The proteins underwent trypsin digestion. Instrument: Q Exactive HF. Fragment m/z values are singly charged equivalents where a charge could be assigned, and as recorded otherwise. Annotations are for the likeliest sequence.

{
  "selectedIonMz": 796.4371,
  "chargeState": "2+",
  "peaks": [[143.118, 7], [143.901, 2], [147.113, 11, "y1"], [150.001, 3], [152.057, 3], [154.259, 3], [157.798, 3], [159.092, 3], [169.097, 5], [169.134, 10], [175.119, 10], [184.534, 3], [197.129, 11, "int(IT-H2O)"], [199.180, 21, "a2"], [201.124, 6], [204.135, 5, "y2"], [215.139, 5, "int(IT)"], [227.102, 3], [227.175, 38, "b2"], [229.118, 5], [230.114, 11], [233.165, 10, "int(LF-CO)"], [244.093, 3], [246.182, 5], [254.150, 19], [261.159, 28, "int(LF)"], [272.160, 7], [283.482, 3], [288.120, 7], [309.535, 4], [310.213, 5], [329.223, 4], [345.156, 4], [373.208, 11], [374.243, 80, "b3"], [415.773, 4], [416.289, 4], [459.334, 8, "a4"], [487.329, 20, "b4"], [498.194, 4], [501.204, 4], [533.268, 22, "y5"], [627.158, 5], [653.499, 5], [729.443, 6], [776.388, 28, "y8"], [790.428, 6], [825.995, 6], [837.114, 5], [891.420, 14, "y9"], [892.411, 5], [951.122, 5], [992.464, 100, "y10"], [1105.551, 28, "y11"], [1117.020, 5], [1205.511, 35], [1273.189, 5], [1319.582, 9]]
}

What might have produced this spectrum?
LLFLITDGSVNNTGK
Confidence in the match: 99%

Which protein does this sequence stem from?
von Willebrand factor A domain-containing protein 5B1 (Vwa5b1, A9Z1V5), residues 451 to 465.

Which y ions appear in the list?
y1, y2, y5, y8, y9, y10 and y11.

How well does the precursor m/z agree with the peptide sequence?
Theoretical m/z = 796.4381, thus error = -1.3 ppm.

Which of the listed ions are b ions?
b2, b3 and b4.